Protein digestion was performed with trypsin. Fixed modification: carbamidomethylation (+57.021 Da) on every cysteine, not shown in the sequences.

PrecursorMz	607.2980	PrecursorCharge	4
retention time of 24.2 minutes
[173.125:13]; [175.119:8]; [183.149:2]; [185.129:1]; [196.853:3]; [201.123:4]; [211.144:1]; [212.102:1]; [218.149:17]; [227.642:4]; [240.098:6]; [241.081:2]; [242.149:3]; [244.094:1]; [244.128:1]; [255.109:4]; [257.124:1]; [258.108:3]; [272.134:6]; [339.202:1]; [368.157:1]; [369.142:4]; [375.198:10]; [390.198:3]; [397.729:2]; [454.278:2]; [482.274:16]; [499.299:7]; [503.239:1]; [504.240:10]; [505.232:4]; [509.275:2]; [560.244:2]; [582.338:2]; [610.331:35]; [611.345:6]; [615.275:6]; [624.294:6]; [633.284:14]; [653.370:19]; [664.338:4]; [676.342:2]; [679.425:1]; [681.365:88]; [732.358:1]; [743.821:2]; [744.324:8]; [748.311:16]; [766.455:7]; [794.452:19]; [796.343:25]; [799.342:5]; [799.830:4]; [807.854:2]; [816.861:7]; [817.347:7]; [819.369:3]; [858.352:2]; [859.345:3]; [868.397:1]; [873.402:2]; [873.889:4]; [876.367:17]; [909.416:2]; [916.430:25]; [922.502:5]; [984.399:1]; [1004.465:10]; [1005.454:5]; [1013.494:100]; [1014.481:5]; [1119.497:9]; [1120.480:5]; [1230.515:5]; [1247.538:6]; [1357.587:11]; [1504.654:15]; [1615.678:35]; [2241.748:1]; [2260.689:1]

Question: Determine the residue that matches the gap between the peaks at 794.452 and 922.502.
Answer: Gap: 128.050 | Match: glutamine (Q) | Residue mass: 128.059

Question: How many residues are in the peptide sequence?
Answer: Length: 20 residues.

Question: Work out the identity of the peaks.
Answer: 681.365 -> b6, 610.331 -> b5, 1615.678 -> y13-17, 794.452 -> b7, 653.370 -> a6, 876.367 -> y7, 482.274 -> b4, 748.311 -> y6, 1504.654 -> y12, 633.284 -> y5, 1357.587 -> y11-18, 375.198 -> y3, 1004.465 -> y8, 504.240 -> y4, 1119.497 -> y9, 744.324 -> y12-17^2, 175.119 -> y1, 766.455 -> a7, 816.861 -> y13^2, 240.098 -> int QE-18, 1247.538 -> y10, 272.134 -> b2, 615.275 -> y5-18, 922.502 -> b8, 1230.515 -> y10-17, 255.109 -> b2-17, 664.338 -> b6-17, 859.345 -> y7-17, 258.108 -> int QE, 242.149 -> int LQ, 743.821 -> y12-18^2, 873.402 -> y14^2, 807.854 -> y13-18^2, 183.149 -> int PL-28, 454.278 -> a4, 582.338 -> a5, 397.729 -> b7^2, 560.244 -> y9^2, 858.352 -> y7-18, 244.128 -> int DK, 185.129 -> int AL, 339.202 -> int PLQ, 211.144 -> int PL, 257.124 -> int QQ, 244.094 -> int QD

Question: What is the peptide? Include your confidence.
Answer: DRPLQALQEQQDKQDEEAER
Reliability: highly likely

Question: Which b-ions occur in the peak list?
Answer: b2, b4, b5, b6, b7 and b8.